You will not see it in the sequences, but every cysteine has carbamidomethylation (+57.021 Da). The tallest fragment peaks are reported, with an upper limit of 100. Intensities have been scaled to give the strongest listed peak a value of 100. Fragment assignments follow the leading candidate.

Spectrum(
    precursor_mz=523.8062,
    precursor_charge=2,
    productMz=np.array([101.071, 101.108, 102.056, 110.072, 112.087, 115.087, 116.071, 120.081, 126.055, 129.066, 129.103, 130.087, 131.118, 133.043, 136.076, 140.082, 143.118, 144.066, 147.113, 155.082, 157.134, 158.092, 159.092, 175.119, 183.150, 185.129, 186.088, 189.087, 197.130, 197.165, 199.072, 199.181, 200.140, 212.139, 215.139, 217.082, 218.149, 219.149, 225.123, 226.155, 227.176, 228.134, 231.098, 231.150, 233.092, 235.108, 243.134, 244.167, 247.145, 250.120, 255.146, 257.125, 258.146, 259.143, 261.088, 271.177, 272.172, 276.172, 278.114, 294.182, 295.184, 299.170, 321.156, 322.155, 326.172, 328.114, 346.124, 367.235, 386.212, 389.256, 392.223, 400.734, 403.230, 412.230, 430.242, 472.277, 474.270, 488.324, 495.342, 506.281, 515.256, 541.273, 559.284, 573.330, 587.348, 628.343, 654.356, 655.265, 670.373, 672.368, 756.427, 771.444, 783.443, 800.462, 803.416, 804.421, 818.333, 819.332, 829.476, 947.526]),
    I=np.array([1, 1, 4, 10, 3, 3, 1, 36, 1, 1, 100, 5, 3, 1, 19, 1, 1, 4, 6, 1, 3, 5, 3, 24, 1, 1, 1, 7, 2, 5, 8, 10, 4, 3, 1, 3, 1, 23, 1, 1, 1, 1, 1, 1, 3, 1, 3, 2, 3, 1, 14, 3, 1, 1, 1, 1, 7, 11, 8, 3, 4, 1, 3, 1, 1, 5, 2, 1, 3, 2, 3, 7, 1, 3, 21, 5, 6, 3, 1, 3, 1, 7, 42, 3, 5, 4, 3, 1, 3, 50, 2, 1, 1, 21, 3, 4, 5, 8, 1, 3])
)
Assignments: 101.11 Imm-K | 102.06 Imm-E | 112.09 Imm-R-NH3 | 120.08 Imm-F | 158.09 y(1)-NH3+ | 175.12 y(1)+ | 215.14 int(IE-CO) | 219.15 a(2)+ | 225.12 int(IE-H2O) | 243.13 int(IE) | 247.15 b(2)+ | 255.15 y(2)-NH3+ | 272.17 y(2)+ | 276.17 int(FK) | 389.26 int(FKI) | 392.22 y(7)-NH3++ | 400.73 y(7)++ | 412.23 y(4)-H2O+ | 430.24 y(4)+ | 474.27 y(8)++ | 488.32 b(4)+ | 541.27 y(5)-H2O+ | 559.28 y(5)+ | 654.36 y(6)-H2O+ | 672.37 y(6)+ | 783.44 y(7)-NH3+ | 800.46 y(7)+ | 947.53 y(8)+
First choice: VFKIEGTPR
Probability: 0.99
Chemical formula: C48H79N13O13
Share of listed intensity explained: 49%
Backbone bonds with an ion: 7 of 8
Organism: Neurospora crassa
Measured neutral mass: 1045.598 Da
Stretches of unproven order: G6-T7

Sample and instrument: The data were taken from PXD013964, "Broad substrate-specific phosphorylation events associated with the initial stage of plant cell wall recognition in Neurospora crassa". Species: Neurospora crassa. Conditions of this sample: strain: FGSC 2489; genotype: wild type; medium: Vogel's salts, pre-grown on 2% sucrose; treatment: D-galacturonic acid + L-rhamnose; dose: 1 mM each; time: 2 minute. Proteolysis: trypsin. MS used: Q Exactive.